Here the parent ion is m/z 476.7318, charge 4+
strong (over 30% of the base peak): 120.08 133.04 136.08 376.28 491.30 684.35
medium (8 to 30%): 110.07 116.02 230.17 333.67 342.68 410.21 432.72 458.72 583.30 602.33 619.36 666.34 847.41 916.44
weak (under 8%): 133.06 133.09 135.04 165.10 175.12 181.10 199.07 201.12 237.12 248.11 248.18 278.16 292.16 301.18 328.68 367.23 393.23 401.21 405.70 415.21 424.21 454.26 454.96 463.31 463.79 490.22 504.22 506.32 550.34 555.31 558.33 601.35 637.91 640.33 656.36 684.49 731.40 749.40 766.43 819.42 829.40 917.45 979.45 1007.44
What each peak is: 376.28 -> y1 +K(+229.16), 491.30 -> y2 +D, 619.36 -> y3 +Q, 766.43 -> y4 +F, 367.23 -> b1 +(+229.16)-H, 454.26 -> b2 +S, 583.30 -> b3 +E, 292.16 -> b3^2, 684.35 -> b4 +T, 342.68 -> b4^2, 847.41 -> b5 +Y, 424.21 -> b5^2, 1007.44 -> b6 +C(+57.02), 504.22 -> b6^2, 601.35 -> y3-18, 602.33 -> y3-17, 301.18 -> y3-18^2, 749.40 -> y4-17, 666.34 -> b4-18, 333.67 -> b4-18^2, 829.40 -> b5-18, 415.21 -> b5-18^2, 555.31 -> a3, 819.42 -> a5, 979.45 -> a6, 110.07 -> imm H, 120.08 -> imm F, 133.04 -> imm C(cam), 136.08 -> imm Y, 230.17 -> whole tag
Suggested sequence: (+229.16)-HSETYC(+57.02)MFQDK(+229.16)
Probability correct: 99%
PTMs: a TMT 6/10/11-plex tag on the N-terminus, carbamidomethylation on C6 and a TMT 6/10/11-plex tag on K11
Molecular formula: C77[13C]8H128N18[15N]2O25S2
Theoretical neutral mass: 1902.9010 Da
Backbone bonds with an ion: 10 of 10
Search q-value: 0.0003
Source protein: Chordin-like protein 1 (CHRDL1, Q9BU40)
Measured neutral mass: 1902.898 Da
Stretches of unproven order: none

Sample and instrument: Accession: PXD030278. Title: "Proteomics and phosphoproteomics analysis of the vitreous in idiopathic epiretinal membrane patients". Sample species: Homo sapiens. The proteins underwent trypsin digestion. Fragmentation: HCD; instrument: Orbitrap Exploris 480.